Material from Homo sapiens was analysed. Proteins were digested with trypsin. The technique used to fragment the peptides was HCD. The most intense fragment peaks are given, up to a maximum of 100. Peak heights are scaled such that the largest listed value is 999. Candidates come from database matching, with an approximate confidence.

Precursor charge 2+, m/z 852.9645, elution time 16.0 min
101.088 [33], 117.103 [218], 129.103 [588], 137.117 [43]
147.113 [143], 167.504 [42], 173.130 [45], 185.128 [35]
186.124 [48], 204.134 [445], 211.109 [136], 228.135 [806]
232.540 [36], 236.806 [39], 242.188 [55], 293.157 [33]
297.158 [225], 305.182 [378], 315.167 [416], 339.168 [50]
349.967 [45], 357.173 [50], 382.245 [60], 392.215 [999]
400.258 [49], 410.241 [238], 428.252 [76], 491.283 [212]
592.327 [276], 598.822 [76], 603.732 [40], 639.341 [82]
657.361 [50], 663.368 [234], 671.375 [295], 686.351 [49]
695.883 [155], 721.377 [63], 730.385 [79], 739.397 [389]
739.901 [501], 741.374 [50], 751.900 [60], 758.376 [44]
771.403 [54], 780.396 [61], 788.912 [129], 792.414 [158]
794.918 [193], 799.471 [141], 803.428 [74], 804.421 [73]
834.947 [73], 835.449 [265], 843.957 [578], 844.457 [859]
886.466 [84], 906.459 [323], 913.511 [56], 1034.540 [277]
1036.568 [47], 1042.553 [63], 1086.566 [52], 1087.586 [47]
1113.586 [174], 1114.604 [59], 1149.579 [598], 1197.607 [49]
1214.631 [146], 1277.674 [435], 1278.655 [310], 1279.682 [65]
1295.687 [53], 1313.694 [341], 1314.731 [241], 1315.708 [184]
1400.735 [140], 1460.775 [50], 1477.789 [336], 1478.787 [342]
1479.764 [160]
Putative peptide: VQSLKDKNEATVSTGK - 99%
Mods: none; Molecular formula: C71H125N21O27; Calculated mass: 1703.9054 Da; Precursor mass error: +5.3 ppm; Intensity explained: 79%; From protein: HBS1-like protein (HBS1L, Q9Y450)
Labelled peaks:
  147.113 y1
  204.134 y2
  305.182 y3
  392.215 y4
  491.283 y5
  592.327 y6
  663.368 y7
  792.414 y8
  906.459 y9
  1034.540 y10
  1149.579 y11
  1277.674 y12
  639.341 y12^2+
  695.883 y13^2+
  1477.789 y14
  739.397 y14^2+
  803.428 y15^2+
  228.135 b2
  315.167 b3
  428.252 b4
  671.375 b6
  799.471 b7
  913.511 b8
  1042.553 b9
  1113.586 b10
  1214.631 b11
  657.361 b12^2+
  1400.735 b13
  129.103 y1-H2O
  186.124 y2-H2O
  1460.775 y14-NH3
  730.385 y14-H2O^2+
  794.918 y15-NH3^2+
  211.109 b2-NH3
  297.158 b3-H2O
  410.241 b4-H2O
  1197.607 b11-NH3
  598.822 b11-H2O^2+
  1295.687 b12-H2O
  771.403 b15-NH3^2+
  400.258 a4
  843.957 precursor-H2O^2+
  844.457 precursor-NH3^2+
  242.188 internal-LK
  739.901 y14^2+ 13C
  1478.787 y14 13C